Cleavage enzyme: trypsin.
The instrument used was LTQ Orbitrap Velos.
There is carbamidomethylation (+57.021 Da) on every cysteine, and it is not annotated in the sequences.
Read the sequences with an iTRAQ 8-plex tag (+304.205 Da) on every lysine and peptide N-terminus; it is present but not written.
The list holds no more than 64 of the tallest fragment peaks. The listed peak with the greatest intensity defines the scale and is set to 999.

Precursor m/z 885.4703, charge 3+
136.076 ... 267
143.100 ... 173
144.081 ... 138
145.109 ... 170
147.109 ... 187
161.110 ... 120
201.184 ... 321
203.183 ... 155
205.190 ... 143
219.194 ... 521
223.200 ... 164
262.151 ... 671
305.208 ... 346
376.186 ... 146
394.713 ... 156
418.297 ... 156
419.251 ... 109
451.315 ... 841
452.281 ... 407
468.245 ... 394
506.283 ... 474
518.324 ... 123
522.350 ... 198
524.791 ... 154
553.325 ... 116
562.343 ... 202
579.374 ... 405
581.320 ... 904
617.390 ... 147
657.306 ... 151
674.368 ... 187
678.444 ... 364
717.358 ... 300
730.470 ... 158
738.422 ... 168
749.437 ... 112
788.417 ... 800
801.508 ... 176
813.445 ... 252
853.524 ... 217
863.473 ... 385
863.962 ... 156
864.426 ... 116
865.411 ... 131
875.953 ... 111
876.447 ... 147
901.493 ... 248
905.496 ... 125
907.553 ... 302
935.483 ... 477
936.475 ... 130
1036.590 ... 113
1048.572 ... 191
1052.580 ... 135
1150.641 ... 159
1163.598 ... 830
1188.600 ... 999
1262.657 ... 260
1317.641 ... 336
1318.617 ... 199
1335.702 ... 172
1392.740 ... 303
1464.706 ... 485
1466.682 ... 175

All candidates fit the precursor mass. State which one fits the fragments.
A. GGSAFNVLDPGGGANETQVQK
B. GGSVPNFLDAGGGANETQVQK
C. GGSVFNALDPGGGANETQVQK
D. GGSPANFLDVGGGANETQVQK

Answer: D (GGSPANFLDVGGGANETQVQK). How many b and y ions match? 11 for A, 11 for B, 11 for C and 16 for D.

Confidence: 99%
Identified fragments:
| m/z | ion |
|---|---|
| 376.186 | FLD internal |
| 419.251 | b2 |
| 451.315 | y1 |
| 506.283 | b3 |
| 562.343 | y2-NH3 |
| 579.374 | y2 |
| 674.368 | b5 |
| 678.444 | y3 |
| 788.417 | b6 |
| 907.553 | y5 |
| 935.483 | b7 |
| 1036.590 | y6 |
| 1048.572 | b8 |
| 1150.641 | y7 |
| 1163.598 | b9 |
| 1262.657 | b10 |
| 1335.702 | y10 |
| 1392.740 | y11 |